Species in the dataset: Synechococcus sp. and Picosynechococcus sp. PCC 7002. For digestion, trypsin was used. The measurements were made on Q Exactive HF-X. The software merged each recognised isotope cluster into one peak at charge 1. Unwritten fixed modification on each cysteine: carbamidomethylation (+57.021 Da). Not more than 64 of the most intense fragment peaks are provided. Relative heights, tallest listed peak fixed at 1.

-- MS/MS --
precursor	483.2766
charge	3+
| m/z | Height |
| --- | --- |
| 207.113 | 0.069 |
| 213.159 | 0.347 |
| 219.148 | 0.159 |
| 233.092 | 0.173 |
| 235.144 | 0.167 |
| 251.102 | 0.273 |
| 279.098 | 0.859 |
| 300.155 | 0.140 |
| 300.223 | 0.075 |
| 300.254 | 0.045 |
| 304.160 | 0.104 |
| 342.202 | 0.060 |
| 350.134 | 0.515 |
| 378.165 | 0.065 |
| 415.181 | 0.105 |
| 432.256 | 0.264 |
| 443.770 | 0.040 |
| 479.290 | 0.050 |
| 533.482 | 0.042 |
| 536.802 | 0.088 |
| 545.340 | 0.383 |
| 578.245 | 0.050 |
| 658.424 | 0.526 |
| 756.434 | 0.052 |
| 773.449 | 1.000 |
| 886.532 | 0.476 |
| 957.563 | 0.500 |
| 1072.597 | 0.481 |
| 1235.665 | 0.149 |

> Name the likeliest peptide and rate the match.
IVYDALDIIKER (99%)

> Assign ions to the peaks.
304.16 = y2, 432.26 = y3, 545.34 = y4, 658.42 = y5, 773.45 = y6, 886.53 = y7, 443.77 = y7²⁺, 957.56 = y8, 479.29 = y8²⁺, 1072.60 = y9, 536.80 = y9²⁺, 1235.67 = y10, 213.16 = b2, 251.10 = internal YD-CO, 279.10 = internal YD, 300.16 = internal DAL, 342.20 = internal LDI, 350.13 = internal YDA, 378.17 = internal VYD, 415.18 = internal DALD

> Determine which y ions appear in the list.
y2, y3, y4, y5, y6, y7, y8, y9 and y10.

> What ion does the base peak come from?
The ion at m/z 773.449 is y6, corresponding to the last 6 residues (DIIKER), charge 1+.

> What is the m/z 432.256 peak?
For m/z 432.256, the assignment is y3: the last 3 residues (KER), charge 1+.